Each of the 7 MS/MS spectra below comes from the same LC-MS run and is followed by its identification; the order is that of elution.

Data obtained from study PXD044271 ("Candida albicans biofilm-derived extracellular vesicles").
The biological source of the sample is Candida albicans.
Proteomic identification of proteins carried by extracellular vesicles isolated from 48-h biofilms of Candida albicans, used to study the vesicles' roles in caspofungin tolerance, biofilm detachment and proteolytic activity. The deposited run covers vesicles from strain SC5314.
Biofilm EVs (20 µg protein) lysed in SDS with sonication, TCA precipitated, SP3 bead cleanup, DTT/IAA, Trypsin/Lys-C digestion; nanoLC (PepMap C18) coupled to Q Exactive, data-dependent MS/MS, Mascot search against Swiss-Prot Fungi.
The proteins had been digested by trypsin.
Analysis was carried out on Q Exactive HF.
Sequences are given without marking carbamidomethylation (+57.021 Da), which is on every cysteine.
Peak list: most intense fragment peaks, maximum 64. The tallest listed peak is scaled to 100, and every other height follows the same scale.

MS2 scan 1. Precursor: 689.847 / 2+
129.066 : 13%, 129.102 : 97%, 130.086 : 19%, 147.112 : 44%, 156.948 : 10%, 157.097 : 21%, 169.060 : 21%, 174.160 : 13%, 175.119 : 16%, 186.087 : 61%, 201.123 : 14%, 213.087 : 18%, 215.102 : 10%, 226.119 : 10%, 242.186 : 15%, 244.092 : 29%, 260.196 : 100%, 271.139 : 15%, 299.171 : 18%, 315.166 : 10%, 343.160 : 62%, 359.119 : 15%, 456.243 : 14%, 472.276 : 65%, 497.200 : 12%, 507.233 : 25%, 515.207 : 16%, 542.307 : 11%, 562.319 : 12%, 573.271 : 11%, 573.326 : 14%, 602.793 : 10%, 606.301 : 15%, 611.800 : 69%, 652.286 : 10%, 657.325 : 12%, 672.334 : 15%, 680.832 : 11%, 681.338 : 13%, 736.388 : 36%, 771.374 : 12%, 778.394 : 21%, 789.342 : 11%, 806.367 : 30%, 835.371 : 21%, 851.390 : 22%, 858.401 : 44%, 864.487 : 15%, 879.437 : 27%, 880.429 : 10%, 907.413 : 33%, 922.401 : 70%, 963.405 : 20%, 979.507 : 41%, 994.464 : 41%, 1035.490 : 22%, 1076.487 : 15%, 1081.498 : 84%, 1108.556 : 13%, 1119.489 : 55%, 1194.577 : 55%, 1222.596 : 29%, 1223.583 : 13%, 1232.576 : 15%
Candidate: GVNEDKYTPDLK
ID confidence: 0.99
Bond coverage: 9 of 11; Species: Candida albicans; Observed mass: 1377.679 Da; Peptide ends: one end was not made by the enzyme
Peak annotations: 129.102 is a2; 130.086 is y1-NH3; 147.112 is y1; 157.097 is b2; 213.087 is int PD; 242.186 is y2-H2O; 244.092 is int NE; 260.196 is y2; 271.139 is b3; 343.160 is int VNE; 359.119 is int NED; 472.276 is y4; 497.200 is b5-H2O; 515.207 is b5; 573.326 is y5; 602.793 is y10-H2O++; 611.800 is y10++; 681.338 is precursor-NH3++; 736.388 is y6; 789.342 is b7-NH3; 806.367 is b7; 864.487 is y7; 907.413 is b8; 979.507 is y8; 1108.556 is y9; 1119.489 is b10; 1222.596 is y10; 1232.576 is b11

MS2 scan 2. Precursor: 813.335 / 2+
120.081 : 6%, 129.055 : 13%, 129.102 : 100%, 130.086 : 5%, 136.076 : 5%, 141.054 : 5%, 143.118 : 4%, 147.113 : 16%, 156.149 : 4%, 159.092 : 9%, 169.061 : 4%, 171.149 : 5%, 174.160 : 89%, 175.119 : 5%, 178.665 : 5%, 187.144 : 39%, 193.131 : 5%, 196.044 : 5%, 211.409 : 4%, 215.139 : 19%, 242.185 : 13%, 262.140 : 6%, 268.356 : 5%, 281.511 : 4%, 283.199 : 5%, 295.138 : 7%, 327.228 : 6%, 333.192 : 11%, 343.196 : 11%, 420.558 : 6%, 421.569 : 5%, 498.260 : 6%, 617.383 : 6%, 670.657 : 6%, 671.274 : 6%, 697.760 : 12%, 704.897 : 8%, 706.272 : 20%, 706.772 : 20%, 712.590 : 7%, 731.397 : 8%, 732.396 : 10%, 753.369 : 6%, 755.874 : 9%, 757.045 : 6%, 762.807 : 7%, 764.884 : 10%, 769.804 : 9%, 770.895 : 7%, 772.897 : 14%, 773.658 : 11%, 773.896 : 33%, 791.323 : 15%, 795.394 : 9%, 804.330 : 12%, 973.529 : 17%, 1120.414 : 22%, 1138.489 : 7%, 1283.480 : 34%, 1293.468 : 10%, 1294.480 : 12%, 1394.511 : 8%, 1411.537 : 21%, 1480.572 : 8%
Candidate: TLQYGEATCSCWK and a sodium ion in place of a proton (+21.982 Da), position not fixed by the fragments
ID confidence: 0.90
Species: Candida albicans; Observed mass: 1624.655 Da
Peak annotations: 129.102 is y1-H2O; 130.086 is y1-NH3; 136.076 is immonium Y; 147.113 is y1; 159.092 is immonium W; 187.144 is a2; 215.139 is b2; 333.192 is y2; 343.196 is b3; 697.760 is y11-NH3++; 706.272 is y11++; 706.772 is y11++ iso1; 762.807 is y12++; 804.330 is precursor-H2O++; 1120.414 is y9; 1283.480 is y10; 1394.511 is y11-NH3; 1411.537 is y11

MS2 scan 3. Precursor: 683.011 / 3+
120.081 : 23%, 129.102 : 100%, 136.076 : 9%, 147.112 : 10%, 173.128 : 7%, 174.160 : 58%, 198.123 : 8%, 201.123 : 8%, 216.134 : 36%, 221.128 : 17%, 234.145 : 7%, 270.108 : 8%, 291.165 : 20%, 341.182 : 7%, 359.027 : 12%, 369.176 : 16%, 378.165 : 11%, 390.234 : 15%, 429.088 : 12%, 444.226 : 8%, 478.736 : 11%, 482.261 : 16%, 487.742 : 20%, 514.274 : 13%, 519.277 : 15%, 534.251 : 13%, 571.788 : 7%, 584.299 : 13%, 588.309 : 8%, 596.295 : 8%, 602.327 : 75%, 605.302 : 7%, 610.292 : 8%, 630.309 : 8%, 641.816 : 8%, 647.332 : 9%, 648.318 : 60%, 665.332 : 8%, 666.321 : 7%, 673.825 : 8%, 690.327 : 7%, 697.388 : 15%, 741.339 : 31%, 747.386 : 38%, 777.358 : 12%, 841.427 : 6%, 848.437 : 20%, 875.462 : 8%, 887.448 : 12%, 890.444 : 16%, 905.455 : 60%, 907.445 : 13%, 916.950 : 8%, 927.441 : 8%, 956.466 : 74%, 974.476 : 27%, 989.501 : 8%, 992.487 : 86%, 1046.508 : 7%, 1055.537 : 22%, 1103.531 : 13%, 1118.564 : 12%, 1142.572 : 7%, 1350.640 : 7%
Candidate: SKPGDVIGSDVSGTVEEVGSK
ID confidence: 0.99
Bond coverage: 14 of 20; Species: Candida albicans; Observed mass: 2046.011 Da; Peptide ends: one end was not made by the enzyme
Peak annotations: 129.102 is y1-H2O; 147.112 is y1; 173.128 is int TV-CO; 198.123 is b2-H2O; 201.123 is int TV; 216.134 is b2; 234.145 is y2; 270.108 is int PGD; 291.165 is y3; 369.176 is int PGDV; 390.234 is y4; 444.226 is y9-H2O++; 478.736 is b10++; 482.261 is int PGDVI; 487.742 is y10-H2O++; 519.277 is y5; 571.788 is b12++; 584.299 is b6; 630.309 is y6-H2O; 641.816 is b14-H2O++; 648.318 is y6; 697.388 is b7; 747.386 is y7; 848.437 is y8; 887.448 is y9-H2O; 905.455 is y9; 907.445 is b19++; 956.466 is b10; 974.476 is y10-H2O; 992.487 is y10; 1055.537 is b11; 1142.572 is b12; 1350.640 is y14

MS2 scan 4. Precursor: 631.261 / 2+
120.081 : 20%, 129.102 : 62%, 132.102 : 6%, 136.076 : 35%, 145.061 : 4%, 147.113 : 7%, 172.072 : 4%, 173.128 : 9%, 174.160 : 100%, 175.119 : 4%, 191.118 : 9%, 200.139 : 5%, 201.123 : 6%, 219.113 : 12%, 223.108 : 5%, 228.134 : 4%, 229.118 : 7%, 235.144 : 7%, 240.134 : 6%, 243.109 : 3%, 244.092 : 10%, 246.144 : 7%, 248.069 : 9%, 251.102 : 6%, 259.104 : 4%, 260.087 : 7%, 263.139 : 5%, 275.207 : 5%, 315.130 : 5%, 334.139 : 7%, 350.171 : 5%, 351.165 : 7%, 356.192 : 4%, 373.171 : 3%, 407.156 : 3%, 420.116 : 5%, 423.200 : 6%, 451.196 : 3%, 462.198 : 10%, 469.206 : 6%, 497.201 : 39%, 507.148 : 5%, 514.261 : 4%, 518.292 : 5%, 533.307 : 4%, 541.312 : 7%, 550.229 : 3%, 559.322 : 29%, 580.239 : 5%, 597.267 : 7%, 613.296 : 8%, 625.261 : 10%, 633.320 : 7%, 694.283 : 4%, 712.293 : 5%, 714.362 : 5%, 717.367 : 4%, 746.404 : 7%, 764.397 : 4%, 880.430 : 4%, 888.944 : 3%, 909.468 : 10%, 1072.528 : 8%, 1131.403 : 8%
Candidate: FADQYSCSGNL
ID confidence: 0.95
Bond coverage: 7 of 10; Species: Candida albicans; Observed mass: 1260.507 Da; Peptide ends: one end was not made by the enzyme
Peak annotations: 120.081 is immonium F; 132.102 is y1; 136.076 is immonium Y; 191.118 is a2; 219.113 is b2; 228.134 is y2-H2O; 229.118 is y2-NH3; 246.144 is y2; 259.104 is int SGN; 315.130 is int ADQ; 334.139 is b3; 373.171 is y4-NH3; 407.156 is int DQY; 462.198 is b4; 550.229 is y5; 597.267 is a5; 625.261 is b5; 694.283 is b6-H2O; 712.293 is b6

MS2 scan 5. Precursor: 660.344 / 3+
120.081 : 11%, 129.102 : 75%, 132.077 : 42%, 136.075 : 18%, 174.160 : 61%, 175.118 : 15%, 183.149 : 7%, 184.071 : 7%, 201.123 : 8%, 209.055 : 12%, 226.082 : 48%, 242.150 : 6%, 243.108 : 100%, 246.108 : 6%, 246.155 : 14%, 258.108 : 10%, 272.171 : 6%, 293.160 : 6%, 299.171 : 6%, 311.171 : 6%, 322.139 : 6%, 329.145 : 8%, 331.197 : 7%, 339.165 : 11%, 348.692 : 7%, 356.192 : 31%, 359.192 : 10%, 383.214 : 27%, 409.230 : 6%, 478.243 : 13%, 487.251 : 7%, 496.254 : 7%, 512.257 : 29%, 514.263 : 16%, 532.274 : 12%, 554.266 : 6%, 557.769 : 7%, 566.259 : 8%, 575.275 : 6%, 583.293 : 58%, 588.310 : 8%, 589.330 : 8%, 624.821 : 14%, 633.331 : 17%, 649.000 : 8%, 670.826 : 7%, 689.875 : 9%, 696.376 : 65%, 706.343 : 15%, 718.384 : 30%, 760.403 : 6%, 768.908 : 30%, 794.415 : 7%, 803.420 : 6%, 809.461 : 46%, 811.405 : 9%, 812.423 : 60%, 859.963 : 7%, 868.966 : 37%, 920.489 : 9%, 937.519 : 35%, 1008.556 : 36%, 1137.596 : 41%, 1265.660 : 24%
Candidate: NQLSTGLQEAQLLAEHAR
ID confidence: 0.90
Bond coverage: 16 of 17; Species: Candida albicans; Observed mass: 1978.010 Da; Peptide ends: one end was not made by the enzyme
Peak annotations: 175.118 is y1; 201.123 is int LS; 226.082 is b2-NH3; 242.150 is int QL; 243.108 is b2; 246.108 is int STG; 246.155 is y2; 258.108 is int QE; 299.171 is int GLQ; 329.145 is int QEA; 339.165 is b3-NH3; 348.692 is y6++; 356.192 is b3; 359.192 is int LSTG; 383.214 is y3; 512.257 is y4; 583.293 is y5; 624.821 is y11-NH3++; 633.331 is y11++; 689.875 is y12++; 696.376 is y6; 718.384 is y13++; 768.908 is y14++; 803.420 is y15-H2O++; 809.461 is y7; 812.423 is y15++; 859.963 is y16-H2O++; 868.966 is y16++; 920.489 is y8-NH3; 937.519 is y8; 1008.556 is y9; 1137.596 is y10; 1265.660 is y11

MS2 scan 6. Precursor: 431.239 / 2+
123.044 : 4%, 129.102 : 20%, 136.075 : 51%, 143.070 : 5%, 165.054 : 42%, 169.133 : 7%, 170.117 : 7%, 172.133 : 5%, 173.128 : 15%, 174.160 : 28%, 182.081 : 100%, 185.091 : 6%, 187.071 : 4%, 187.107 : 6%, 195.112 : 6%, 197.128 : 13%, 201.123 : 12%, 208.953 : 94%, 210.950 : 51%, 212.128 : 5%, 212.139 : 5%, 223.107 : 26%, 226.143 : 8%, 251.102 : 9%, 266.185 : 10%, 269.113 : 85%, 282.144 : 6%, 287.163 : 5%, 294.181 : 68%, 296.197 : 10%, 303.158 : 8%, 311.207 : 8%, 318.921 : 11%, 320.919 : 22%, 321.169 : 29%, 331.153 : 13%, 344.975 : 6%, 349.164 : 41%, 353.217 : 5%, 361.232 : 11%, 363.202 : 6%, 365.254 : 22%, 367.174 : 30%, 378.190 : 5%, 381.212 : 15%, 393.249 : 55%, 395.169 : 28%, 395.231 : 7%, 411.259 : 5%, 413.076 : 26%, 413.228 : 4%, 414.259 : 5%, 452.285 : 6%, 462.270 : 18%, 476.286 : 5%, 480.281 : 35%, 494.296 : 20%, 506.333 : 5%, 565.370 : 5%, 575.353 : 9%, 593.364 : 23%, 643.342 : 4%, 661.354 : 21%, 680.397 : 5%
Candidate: ISPPVVSY
ID confidence: 0.95
Bond coverage: 5 of 7; Species: Candida albicans; Observed mass: 860.463 Da; Peptide ends: one end was not made by the enzyme
Peak annotations: 136.075 is immonium Y; 173.128 is a2; 182.081 is y1; 201.123 is b2; 251.102 is y2-H2O; 269.113 is y2; 282.144 is int SPP; 294.181 is int PPV; 296.197 is int PVV; 381.212 is int SPPV; 393.249 is int PPVV; 395.231 is b4; 476.286 is b5-H2O; 480.281 is int PPVVS; 494.296 is b5; 565.370 is a6; 575.353 is b6-H2O; 593.364 is b6; 643.342 is y6-H2O; 661.354 is y6; 680.397 is b7

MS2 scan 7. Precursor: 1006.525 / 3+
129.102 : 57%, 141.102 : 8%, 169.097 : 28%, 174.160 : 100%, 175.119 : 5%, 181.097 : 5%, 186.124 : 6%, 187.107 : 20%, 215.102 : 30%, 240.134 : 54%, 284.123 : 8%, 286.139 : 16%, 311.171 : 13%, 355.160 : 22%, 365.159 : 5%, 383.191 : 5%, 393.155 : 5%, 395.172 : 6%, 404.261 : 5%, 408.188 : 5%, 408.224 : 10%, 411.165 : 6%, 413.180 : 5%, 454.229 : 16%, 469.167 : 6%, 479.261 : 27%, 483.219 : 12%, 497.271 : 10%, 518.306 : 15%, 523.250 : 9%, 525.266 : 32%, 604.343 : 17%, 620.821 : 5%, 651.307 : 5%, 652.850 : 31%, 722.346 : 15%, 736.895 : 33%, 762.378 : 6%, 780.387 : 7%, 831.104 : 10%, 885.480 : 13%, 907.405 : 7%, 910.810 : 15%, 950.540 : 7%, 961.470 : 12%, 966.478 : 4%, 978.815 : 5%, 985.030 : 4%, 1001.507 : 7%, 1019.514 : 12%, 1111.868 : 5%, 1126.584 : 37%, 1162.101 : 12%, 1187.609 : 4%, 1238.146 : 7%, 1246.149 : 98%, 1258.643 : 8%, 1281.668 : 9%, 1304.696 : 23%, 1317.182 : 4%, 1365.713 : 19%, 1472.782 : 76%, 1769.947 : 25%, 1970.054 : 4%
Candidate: DVAPAAPAAPADQAPTVPAPQEFNTAITKR picked at isotope +2
ID confidence: 0.90
Bond coverage: 14 of 29; Species: Candida albicans; Observed mass: 3016.553 Da (M+2 peak)
Peak annotations: 141.102 is int AP-CO; 169.097 is int AP; 175.119 is y1; 187.107 is a2; 215.102 is b2; 240.134 is int APA; 284.123 is int PAD; 286.139 is b3; 311.171 is int APAA; 355.160 is int PQE; 383.191 is b4; 404.261 is y3; 408.224 is int PAAPA; 454.229 is b5; 479.261 is int PAAPAA; 483.219 is int PADQA; 497.271 is a6; 523.250 is int PAPQE; 525.266 is b6; 652.850 is y11++; 736.895 is y13++; 885.480 is y16++; 910.810 is y27+++; 950.540 is y8; 985.030 is y18++; 1126.584 is y21++; 1162.101 is y22++; 1246.149 is y24++; 1281.668 is y25++; 1304.696 is y11; 1317.182 is y26++; 1365.713 is y27++; 1472.782 is y13; 1769.947 is y16